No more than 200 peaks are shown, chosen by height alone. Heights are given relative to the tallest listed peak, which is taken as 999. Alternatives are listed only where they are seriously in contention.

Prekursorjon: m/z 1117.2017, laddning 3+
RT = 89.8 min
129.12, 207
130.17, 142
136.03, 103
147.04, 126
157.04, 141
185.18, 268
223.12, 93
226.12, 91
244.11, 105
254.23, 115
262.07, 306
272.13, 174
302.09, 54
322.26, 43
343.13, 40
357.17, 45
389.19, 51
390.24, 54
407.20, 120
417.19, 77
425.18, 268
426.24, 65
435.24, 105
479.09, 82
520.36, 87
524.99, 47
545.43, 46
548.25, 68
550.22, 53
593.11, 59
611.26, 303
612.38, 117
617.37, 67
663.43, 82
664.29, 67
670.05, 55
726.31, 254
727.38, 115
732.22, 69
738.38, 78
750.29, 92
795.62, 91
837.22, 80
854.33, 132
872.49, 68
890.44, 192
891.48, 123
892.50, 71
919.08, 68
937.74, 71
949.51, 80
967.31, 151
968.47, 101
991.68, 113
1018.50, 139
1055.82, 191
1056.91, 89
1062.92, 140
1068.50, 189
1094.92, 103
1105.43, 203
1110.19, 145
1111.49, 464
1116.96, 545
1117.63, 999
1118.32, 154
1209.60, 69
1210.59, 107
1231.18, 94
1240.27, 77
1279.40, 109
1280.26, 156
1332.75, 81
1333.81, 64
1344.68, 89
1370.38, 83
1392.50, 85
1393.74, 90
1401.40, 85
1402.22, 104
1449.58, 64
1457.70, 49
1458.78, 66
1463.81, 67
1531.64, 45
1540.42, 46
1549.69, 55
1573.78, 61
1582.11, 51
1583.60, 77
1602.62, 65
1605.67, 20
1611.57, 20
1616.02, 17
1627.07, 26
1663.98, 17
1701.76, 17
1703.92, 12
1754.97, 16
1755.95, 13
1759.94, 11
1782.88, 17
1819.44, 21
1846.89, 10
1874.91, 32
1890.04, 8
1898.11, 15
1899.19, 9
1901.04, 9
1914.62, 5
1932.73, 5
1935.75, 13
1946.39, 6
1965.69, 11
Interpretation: unknown

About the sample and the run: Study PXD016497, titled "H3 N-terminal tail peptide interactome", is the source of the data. Origin (species): Xenopus laevis. Recorded for this sample: material: egg extract; extract: biotinylated H3.3 N-terminal tail peptide pull-down, streptavidin beads. Peptides were generated by digestion with trypsin. Instrument: Orbitrap Fusion, HCD. Fragment masses are of low resolution, good to about 0.5 m/z.